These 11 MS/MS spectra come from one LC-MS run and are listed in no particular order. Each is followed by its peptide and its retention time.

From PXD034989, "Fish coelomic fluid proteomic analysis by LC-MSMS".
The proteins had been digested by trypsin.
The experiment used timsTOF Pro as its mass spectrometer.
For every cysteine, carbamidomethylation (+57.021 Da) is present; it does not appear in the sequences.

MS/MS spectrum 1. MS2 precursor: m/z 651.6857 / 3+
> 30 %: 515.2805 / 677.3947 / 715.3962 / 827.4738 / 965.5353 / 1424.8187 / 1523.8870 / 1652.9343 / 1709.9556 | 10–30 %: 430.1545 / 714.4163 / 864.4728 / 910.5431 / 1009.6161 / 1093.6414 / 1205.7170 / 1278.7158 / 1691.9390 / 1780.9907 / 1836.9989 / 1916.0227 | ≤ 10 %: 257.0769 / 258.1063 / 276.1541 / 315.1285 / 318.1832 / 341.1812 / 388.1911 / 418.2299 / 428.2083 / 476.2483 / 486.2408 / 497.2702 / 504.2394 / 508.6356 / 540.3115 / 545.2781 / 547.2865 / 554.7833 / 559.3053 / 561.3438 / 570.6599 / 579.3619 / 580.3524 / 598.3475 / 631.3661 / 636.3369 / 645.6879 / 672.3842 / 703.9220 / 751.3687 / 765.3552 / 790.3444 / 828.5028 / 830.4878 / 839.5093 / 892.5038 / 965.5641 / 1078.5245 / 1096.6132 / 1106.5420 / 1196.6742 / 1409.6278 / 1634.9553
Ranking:
1. DGAGEVAFIKHLTVPAAEK (very high, 99%)
What each peak is:
- 258.1063: int AGE
- 276.1541: y2
- 315.1285: int GAGE
- 418.2299: y4
- 430.1545: b5
- 486.2408: b10-NH3²⁺
- 497.2702: y5-H2O
- 515.2805: y5
- 570.6599: y16³⁺
- 677.3947: y12²⁺
- 715.3962: y7
- 965.5353: y9
- 1093.6414: y10
- 1424.8187: y13
- 1523.8870: y14
- 1652.9343: y15
- 1691.9390: y16-H2O
- 1709.9556: y16
- 1780.9907: y17
tR = 63.3 min

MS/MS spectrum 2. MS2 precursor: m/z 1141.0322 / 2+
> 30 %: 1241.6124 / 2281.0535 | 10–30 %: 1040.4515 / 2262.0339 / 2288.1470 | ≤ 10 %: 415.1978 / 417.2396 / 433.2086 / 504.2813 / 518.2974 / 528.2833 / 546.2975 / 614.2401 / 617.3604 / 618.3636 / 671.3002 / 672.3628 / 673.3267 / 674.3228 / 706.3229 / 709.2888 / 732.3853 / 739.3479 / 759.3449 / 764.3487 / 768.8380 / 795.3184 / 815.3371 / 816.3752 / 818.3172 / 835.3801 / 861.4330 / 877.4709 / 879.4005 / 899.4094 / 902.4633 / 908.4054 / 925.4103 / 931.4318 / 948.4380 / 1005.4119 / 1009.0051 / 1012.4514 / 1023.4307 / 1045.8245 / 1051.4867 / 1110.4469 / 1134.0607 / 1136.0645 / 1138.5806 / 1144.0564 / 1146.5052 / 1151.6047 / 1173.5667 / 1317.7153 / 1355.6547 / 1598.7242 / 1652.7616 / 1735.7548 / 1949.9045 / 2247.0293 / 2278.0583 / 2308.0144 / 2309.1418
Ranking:
1. MSITLCGYNPPWEDLSAAQK (very high, 99%)
What each peak is:
- 415.1978: b4-H2O
- 417.2396: y4
- 433.2086: b4
- 504.2813: y5
- 518.2974: a5
- 528.2833: b5-H2O
- 546.2975: b5
- 617.3604: y6
- 706.3229: b6
- 732.3853: y7
- 861.4330: y8
- 908.4054: b8-H2O
- 1012.4514: a9
- 1023.4307: b9-NH3
- 1040.4515: b9
- 1241.6124: y11
- 1355.6547: y12
- 1735.7548: y15
- 1949.9045: y17
- 2281.0535: parent
tR = 83.7 min

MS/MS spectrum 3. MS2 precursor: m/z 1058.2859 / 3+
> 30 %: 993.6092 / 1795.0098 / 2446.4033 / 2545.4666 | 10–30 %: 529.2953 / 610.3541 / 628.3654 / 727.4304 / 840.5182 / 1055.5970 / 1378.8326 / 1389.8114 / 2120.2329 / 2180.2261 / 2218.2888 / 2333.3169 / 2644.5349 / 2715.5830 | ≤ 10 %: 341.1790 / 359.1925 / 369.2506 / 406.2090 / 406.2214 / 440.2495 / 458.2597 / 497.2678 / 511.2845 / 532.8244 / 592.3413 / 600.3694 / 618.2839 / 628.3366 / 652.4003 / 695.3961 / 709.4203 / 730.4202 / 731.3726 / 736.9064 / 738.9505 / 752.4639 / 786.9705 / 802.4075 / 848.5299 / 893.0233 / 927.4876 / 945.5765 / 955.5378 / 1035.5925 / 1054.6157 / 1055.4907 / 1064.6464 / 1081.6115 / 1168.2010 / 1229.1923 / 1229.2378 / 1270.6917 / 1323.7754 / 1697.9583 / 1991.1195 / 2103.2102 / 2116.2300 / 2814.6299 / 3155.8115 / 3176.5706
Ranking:
1. GSTIVAVVIDVKPVPPPNPDIAPGPLIVELR (very high, 99%)
What each peak is:
- 341.1790: b4-H2O
- 359.1925: b4
- 369.2506: int VAVV
- 406.2090: int PPPN
- 440.2495: b5-H2O
- 458.2597: b5
- 511.2845: b6-H2O
- 529.2953: b6
- 532.8244: y10²⁺
- 600.3694: a7
- 610.3541: b7-H2O
- 618.2839: int PPPNPD
- 628.3654: b7
- 709.4203: b8-H2O
- 727.4304: b8
- 786.9705: b16²⁺
- 840.5182: b9
- 955.5378: b10
- 993.6092: y9
- 1054.6157: b11
- 1064.6464: y10
- 1081.6115: b22-H2O²⁺
- 1378.8326: b14
- 1389.8114: y13
- 1697.9583: y16
- 1795.0098: y17
- 1991.1195: y19
- 2180.2261: b22
- 2218.2888: y21
- 2333.3169: y22
- 2446.4033: y23
- 2545.4666: y24
- 2644.5349: y25
- 2715.5830: y26
- 2814.6299: y27
tR = 94.9 min

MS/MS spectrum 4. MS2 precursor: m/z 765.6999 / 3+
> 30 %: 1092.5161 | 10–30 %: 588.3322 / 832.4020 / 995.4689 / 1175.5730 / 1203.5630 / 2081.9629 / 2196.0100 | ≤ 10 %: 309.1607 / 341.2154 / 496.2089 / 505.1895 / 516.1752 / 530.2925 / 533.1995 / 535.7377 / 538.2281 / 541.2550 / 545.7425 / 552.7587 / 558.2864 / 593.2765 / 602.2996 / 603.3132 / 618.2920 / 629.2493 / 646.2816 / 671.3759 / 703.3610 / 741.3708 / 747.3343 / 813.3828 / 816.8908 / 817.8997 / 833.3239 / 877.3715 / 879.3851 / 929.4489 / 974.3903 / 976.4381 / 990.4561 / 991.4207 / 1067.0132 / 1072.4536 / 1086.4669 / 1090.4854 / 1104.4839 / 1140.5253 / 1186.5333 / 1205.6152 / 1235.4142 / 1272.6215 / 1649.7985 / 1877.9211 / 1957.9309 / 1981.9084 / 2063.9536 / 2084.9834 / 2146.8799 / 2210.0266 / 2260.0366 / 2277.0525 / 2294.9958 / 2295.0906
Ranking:
1. VNGM[+15.9949]DISKDNLPYEDPSGSIK (very high, 99%)
What each peak is:
- 505.1895: int PYED
- 516.1752: b5-NH3
- 533.1995: b5
- 545.7425: b10²⁺
- 588.3322: y6
- 593.2765: b11-H2O²⁺
- 603.3132: y11²⁺
- 618.2920: a6
- 629.2493: b6-NH3
- 646.2816: b6
- 703.3610: y7
- 816.8908: y15-NH3²⁺
- 832.4020: y8
- 976.4381: b9
- 995.4689: y9
- 1072.4536: b10-H2O
- 1090.4854: b10
- 1092.5161: y10
- 1175.5730: a11
- 1186.5333: b11-NH3
- 1203.5630: b11
- 1205.6152: y11
- 1649.7985: y15
- 1877.9211: y17
- 2063.9536: y19-H2O
- 2081.9629: y19
- 2084.9834: b20-CH4SO
- 2196.0100: y20
tR = 48.5 min

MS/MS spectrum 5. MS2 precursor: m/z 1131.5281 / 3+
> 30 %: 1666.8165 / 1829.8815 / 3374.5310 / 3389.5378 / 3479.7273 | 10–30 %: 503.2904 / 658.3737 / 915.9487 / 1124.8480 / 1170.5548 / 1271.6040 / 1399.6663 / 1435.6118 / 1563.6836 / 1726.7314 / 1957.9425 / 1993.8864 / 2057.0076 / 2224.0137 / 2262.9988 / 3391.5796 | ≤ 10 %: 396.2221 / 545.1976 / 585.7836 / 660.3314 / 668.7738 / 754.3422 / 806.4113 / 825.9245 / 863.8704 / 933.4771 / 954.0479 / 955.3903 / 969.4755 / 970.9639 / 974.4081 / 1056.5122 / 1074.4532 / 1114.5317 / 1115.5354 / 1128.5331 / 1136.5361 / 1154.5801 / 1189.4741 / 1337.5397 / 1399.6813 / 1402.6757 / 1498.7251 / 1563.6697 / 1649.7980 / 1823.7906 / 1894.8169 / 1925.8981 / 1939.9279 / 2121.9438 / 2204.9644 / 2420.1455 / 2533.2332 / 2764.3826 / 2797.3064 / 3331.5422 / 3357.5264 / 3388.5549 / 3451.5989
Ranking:
1. WNDEGGNSLTDFVQYPAVQTGGSYM[+15.9949]GVSQLR (very high, 99%)
What each peak is:
- 396.2221: int PAVQ
- 503.2904: y4
- 545.1976: b4
- 585.7836: y11²⁺
- 806.4113: y7
- 955.3903: b9-H2O
- 969.4755: y8
- 970.9639: y18-NH3²⁺
- 1056.5122: y9
- 1074.4532: b10
- 1170.5548: y11
- 1189.4741: b11
- 1271.6040: y12
- 1399.6663: y13
- 1435.6118: b13
- 1498.7251: y14
- 1563.6697: b14
- 1649.7980: y16-NH3
- 1666.8165: y16
- 1726.7314: b15
- 1823.7906: b16
- 1829.8815: y17
- 1894.8169: b17
- 1939.9279: y18-H2O
- 1957.9425: y18
- 1993.8864: b18
- 2057.0076: y19
- 2121.9438: b19
- 2204.9644: b20-H2O
- 2262.9988: b21-NH3
- 2420.1455: y22
- 2533.2332: y23
tR = 81.9 min

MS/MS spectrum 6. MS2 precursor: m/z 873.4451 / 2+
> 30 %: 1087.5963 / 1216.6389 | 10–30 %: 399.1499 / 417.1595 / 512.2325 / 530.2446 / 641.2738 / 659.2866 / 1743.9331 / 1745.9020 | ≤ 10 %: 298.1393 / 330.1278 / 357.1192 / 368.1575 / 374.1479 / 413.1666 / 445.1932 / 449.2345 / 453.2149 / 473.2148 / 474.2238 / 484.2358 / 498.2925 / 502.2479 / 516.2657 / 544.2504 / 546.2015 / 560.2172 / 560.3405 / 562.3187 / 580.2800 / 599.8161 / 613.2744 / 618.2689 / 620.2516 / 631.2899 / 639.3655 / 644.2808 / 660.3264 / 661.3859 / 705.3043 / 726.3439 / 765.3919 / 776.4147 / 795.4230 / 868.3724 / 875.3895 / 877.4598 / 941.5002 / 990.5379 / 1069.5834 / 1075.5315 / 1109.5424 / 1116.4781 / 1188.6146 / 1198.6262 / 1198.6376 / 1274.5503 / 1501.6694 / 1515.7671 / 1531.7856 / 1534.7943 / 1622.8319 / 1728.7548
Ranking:
1. DVDSIEPLTDVLSSQK (very high, 99%)
What each peak is:
- 330.1278: b3
- 399.1499: b4-H2O
- 417.1595: b4
- 445.1932: int DSIE
- 449.2345: y4
- 502.2479: a5
- 512.2325: b5-H2O
- 530.2446: b5
- 562.3187: y5
- 599.8161: y11-H2O²⁺
- 631.2899: a6
- 639.3655: int PLTDVL
- 641.2738: b6-H2O
- 659.2866: b6
- 661.3859: y6
- 776.4147: y7
- 877.4598: y8
- 990.5379: y9
- 1069.5834: y10-H2O
- 1087.5963: y10
- 1198.6262: y11-H2O
- 1216.6389: y11
- 1531.7856: y14
tR = 78.2 min

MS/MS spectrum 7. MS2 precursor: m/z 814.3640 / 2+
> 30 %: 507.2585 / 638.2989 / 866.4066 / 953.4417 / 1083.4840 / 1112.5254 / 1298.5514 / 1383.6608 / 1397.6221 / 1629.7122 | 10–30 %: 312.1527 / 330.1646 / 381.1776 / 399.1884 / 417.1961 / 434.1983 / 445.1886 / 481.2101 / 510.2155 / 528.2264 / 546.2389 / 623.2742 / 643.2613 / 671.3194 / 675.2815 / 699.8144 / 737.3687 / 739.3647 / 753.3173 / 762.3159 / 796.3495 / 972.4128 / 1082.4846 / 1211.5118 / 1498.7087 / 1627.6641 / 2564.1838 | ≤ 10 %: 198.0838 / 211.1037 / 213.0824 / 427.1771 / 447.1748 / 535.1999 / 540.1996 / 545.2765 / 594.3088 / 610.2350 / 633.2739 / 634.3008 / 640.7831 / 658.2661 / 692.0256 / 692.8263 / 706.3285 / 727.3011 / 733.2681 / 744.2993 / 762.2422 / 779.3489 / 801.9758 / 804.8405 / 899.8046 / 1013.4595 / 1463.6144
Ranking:
1. ETVSEESEVMCLSK (very high, 99%)
What each peak is:
- 312.1527: b3-H2O
- 330.1646: b3
- 399.1884: b4-H2O
- 417.1961: b4
- 445.1886: int VSEE
- 507.2585: y4
- 528.2264: b5-H2O
- 546.2389: b5
- 638.2989: y5
- 640.7831: y11-H2O²⁺
- 675.2815: b6
- 737.3687: y6
- 744.2993: b7-H2O
- 762.3159: b7
- 866.4066: y7
- 953.4417: y8
- 972.4128: b9-H2O
- 1082.4846: y9
- 1211.5118: y10
- 1298.5514: y11
- 1397.6221: y12
- 1463.6144: b13-H2O
tR = 46.5 min

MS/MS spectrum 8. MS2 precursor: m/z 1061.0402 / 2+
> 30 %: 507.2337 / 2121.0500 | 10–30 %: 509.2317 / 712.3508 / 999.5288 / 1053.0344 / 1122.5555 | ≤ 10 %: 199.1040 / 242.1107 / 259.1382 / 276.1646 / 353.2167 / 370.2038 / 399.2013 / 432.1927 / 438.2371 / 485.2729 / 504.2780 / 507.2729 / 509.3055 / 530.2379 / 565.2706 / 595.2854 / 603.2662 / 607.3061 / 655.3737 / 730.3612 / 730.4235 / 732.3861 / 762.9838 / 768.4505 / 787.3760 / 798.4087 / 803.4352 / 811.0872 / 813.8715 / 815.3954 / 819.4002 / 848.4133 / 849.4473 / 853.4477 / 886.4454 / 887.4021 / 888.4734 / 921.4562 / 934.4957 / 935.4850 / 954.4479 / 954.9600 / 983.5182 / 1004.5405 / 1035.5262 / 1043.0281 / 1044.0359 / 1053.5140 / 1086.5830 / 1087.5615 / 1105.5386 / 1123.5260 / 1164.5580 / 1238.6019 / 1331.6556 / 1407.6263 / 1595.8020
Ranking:
1. VIAAATQCALSTSQLVACTR (very high, 99%)
What each peak is:
- 259.1382: y2-NH3
- 276.1646: y2
- 432.1927: int CALS
- 507.2337: y4
- 509.3055: b6-H2O
- 655.3737: b7
- 815.3954: b8
- 848.4133: y15²⁺
- 886.4454: b9
- 934.4957: y8
- 954.9600: y18²⁺
- 999.5288: b10
- 1035.5262: y9
- 1105.5386: y10-NH3
- 1122.5555: y10
tR = 63.5 min

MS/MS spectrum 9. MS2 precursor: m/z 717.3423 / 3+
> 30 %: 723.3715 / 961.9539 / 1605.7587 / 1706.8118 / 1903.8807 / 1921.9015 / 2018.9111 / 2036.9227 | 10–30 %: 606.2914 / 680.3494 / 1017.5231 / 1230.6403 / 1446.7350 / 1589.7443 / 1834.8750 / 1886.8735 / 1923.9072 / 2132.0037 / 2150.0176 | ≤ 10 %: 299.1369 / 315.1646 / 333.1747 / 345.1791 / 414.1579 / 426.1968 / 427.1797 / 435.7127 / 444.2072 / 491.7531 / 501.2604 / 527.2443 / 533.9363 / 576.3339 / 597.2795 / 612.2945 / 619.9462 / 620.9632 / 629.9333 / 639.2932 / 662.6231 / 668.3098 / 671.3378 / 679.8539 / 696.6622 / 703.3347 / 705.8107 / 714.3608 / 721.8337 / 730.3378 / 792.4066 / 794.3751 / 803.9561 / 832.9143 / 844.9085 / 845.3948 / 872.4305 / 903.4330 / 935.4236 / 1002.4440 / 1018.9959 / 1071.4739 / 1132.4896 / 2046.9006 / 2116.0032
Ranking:
1. IDSQTCSQGRPQSELTNTK (very high, 99%)
What each peak is:
- 345.1791: y3-NH3
- 426.1968: b4-H2O
- 427.1797: b4-NH3
- 444.2072: b4
- 527.2443: b5-H2O
- 576.3339: y5
- 612.2945: y16³⁺
- 671.3378: y12-NH3²⁺
- 679.8539: y12²⁺
- 680.3494: y12²⁺+i
- 714.3608: y13-H2O²⁺
- 723.3715: y13²⁺
- 792.4066: y7
- 794.3751: y14-H2O²⁺
- 844.9085: y15-H2O²⁺
- 845.3948: y15-NH3²⁺
- 903.4330: y8-NH3
- 1002.4440: b18²⁺
- 1017.5231: y9
- 1230.6403: y11
- 1605.7587: y14
- 1706.8118: y15
- 1834.8750: y16
- 1903.8807: y17-H2O
- 1921.9015: y17
- 2018.9111: y18-H2O
- 2036.9227: y18
- 2150.0176: parent
tR = 18.0 min

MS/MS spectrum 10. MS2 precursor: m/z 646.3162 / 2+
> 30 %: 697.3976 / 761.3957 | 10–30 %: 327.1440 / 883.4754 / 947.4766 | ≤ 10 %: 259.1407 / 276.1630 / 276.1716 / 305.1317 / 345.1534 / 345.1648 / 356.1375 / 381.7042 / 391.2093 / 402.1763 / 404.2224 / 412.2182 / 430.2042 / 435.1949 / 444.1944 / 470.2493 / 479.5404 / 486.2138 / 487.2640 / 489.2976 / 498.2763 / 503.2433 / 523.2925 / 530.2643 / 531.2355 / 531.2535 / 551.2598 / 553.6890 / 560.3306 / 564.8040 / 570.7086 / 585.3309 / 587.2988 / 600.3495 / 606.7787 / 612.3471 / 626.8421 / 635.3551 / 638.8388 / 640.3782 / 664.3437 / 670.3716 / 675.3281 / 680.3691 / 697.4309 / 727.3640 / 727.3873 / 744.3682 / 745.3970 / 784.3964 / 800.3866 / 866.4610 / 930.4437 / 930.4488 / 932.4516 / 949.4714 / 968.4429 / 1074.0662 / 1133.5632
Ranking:
1. GTWWPLM[+15.9949]QTR (very high, 99%)
What each peak is:
- 259.1407: y2-NH3
- 276.1630: y2
- 327.1440: b3-H2O
- 345.1534: b3
- 404.2224: y3
- 487.2640: y4-CH4SO
- 503.2433: a4
- 531.2355: b4
- 551.2598: y4
- 600.3495: y5-CH4SO
- 664.3437: y5
- 697.3976: y6-CH4SO
- 744.3682: y6-NH3
- 761.3957: y6
- 883.4754: y7-CH4SO
- 930.4488: y7-NH3
- 947.4766: y7
- 1133.5632: y8
tR = 64.7 min

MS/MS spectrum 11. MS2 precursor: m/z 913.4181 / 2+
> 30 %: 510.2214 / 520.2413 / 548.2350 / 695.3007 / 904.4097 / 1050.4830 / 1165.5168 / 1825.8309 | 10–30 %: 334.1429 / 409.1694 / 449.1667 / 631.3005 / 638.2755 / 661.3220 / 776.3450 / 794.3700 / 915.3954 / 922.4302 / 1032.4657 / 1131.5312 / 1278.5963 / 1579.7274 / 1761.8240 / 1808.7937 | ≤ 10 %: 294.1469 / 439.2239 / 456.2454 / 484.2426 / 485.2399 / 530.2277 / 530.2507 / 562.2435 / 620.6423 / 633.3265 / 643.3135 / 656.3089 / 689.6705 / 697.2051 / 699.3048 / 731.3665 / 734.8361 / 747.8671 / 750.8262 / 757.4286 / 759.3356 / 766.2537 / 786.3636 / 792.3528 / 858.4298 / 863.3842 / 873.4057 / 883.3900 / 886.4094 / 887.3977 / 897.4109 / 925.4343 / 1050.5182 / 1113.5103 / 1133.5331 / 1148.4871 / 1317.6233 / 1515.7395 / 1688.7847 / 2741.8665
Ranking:
1. M[+15.9949]VSDVLDQQVGQTDM[+15.9949]K (very high, 99%)
What each peak is:
- 294.1469: y2
- 334.1429: b3
- 409.1694: y3
- 449.1667: b4
- 456.2454: int VLDQ
- 484.2426: b5-CH4SO
- 510.2214: y4
- 520.2413: a5
- 530.2277: b5-H2O
- 548.2350: b5
- 631.3005: y6-CH4SO
- 633.3265: a6
- 638.2755: y5
- 643.3135: b6-H2O
- 661.3220: b6
- 695.3007: y6
- 776.3450: b7
- 794.3700: y7
- 858.4298: y8-CH4SO
- 904.4097: b8
- 922.4302: y8
- 1032.4657: b9
- 1050.4830: y9
- 1113.5103: b10-H2O
- 1131.5312: b10
- 1148.4871: y10-NH3
- 1165.5168: y10
- 1278.5963: y11
- 1579.7274: y14
- 1825.8309: parent
tR = 40.8 min